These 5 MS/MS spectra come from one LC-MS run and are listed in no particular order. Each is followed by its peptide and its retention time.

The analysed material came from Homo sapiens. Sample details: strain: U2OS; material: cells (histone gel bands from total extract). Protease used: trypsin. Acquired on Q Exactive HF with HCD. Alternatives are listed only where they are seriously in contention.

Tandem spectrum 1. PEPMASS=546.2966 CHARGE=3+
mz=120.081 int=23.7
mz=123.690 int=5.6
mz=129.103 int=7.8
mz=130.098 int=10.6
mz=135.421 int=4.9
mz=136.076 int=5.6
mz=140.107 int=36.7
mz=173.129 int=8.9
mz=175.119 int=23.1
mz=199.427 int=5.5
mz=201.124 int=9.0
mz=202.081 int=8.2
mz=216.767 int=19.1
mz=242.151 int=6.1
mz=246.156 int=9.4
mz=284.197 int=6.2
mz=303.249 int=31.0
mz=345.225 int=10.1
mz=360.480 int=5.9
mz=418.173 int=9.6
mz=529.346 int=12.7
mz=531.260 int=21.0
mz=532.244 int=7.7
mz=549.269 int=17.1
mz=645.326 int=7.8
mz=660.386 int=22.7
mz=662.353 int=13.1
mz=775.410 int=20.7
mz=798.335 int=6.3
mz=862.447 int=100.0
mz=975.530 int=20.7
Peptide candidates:
  ISFSNIISDMK[+56.0262]VAR (very likely)
Assignments: Imm-F (120.081), a2 (173.129), y1 (175.119), b2 (201.124), int. SN (202.081), y2 (246.156), int. K[+56.0262]V (284.197), y3 (345.225), y4 (529.346), b5-H2O (531.260), b5-NH3 (532.244), b5 (549.269), b6-NH3 (645.326), y5 (660.386), b6 (662.353), y6 (775.410), y7 (862.447), y8 (975.530)
tR = 65.5 min

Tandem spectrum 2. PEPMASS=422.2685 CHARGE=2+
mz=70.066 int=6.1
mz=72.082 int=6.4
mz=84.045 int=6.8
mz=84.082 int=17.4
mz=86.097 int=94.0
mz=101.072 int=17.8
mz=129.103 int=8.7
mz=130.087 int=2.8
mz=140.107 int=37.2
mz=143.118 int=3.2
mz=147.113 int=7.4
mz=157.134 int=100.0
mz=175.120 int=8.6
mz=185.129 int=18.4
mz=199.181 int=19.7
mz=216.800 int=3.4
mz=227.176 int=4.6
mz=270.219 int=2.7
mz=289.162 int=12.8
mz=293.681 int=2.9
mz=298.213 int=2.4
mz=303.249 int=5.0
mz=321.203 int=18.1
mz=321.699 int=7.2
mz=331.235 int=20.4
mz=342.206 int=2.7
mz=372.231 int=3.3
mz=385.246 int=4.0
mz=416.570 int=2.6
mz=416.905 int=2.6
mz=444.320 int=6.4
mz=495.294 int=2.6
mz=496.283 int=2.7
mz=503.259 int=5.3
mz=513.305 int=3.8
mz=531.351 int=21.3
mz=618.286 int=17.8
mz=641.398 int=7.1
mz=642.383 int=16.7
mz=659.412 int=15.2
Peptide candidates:
  AIQSLK[+56.0262]K (very likely)
Assignments: Imm-Q-NH3 (84.045), Imm-K-NH3 (84.082), Imm-L/I (86.097), Imm-Q (101.072), y1-H2O (129.103), y1-NH3 (130.087), y1 (147.113), a2 (157.134), b2 (185.129), int. LK[+56.0262]-CO (270.219), int. LK[+56.0262] (298.213), y5-H2O++ (321.203), y5-NH3++ (321.699), y2 (331.235), int. SLK[+56.0262] (385.246), y3 (444.320), b5-H2O (495.294), b5-NH3 (496.283), b5 (513.305), y4 (531.351), y5-H2O (641.398), y5-NH3 (642.383), y5 (659.412)
tR = 37.9 min

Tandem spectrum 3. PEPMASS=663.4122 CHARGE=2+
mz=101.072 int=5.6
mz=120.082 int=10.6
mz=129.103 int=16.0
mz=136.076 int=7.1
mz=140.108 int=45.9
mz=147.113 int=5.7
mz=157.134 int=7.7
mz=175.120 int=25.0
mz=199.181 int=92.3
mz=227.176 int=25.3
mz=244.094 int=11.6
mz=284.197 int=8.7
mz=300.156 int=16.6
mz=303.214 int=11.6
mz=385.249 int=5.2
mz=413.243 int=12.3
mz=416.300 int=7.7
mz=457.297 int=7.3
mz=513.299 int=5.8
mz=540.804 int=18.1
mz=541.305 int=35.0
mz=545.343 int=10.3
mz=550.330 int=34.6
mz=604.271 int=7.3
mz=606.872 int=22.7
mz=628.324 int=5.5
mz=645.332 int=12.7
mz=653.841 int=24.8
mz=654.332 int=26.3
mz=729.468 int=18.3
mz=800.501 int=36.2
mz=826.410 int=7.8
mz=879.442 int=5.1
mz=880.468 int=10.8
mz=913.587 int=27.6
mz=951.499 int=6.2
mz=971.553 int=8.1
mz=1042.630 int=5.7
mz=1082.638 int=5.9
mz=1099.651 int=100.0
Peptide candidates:
  LIGELAK[+56.0262]EIRK (very likely)
Assignments: y1-H2O (129.103), y1 (147.113), a2 (199.181), b2 (227.176), b3 (284.197), int. IGE (300.156), y2 (303.214), a4 (385.249), b4 (413.243), y3 (416.300), y7++ (457.297), y4 (545.343), y9++ (550.330), y10++ (606.872), y5 (729.468), y6 (800.501), y7 (913.587), y8 (1042.630), y9 (1099.651)
tR = 51.9 min

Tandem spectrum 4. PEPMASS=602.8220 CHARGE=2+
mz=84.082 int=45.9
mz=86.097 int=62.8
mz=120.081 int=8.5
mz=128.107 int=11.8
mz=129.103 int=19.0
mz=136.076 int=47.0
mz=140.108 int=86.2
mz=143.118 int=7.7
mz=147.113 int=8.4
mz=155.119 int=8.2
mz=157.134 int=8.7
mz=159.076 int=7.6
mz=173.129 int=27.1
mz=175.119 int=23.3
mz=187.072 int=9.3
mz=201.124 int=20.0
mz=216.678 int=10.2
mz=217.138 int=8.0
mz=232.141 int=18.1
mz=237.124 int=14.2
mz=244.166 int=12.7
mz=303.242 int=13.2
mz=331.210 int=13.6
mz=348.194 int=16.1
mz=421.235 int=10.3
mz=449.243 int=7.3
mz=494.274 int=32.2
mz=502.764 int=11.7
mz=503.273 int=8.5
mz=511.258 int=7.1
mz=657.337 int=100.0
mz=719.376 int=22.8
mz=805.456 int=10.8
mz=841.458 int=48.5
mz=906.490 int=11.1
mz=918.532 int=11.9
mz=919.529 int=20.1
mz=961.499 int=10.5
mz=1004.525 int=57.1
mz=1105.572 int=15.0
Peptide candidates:
  VTYK[+56.0262]YYVGR (very likely)
Assignments: Imm-Y (136.076), a2 (173.129), y1 (175.119), b2 (201.124), y2 (232.141), y3 (331.210), int. YK[+56.0262] (348.194), y6++ (421.235), int. TYK[+56.0262] (449.243), y4 (494.274), y7++ (502.764), int. YK[+56.0262]Y (511.258), y5 (657.337), y6 (841.458), y7 (1004.525), y8 (1105.572)
tR = 48.0 min

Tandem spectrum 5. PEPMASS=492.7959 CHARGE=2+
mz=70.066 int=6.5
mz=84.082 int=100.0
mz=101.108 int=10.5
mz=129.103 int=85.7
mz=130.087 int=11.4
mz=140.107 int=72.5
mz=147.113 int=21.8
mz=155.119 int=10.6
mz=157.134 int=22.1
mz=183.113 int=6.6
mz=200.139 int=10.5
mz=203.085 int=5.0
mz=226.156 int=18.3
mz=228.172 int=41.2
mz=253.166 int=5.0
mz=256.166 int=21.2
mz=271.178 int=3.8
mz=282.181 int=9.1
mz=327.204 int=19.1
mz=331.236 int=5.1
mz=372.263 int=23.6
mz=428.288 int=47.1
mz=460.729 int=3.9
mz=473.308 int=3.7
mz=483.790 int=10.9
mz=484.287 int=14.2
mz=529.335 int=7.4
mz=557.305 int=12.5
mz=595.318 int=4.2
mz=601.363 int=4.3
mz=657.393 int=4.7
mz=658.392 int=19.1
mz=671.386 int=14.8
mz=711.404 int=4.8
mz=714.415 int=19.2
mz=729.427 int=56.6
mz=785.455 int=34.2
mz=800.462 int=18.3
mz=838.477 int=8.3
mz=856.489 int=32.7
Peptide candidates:
  KAAGGATPK[+56.0262]K (very likely)
Assignments: Imm-P (70.066), Imm-K-NH3 (84.082), a1 (101.108), y1-H2O (129.103), y1-NH3 (130.087), y1 (147.113), b2-NH3 (183.113), b2 (200.139), b3-H2O (253.166), b3 (271.178), y2 (331.236), y3 (428.288), precursor-H2O++ (483.790), precursor-NH3++ (484.287), y4 (529.335), b7 (557.305), y6 (657.393), y7 (714.415), y8 (785.455), b9 (838.477), y9 (856.489)
tR = 24.8 min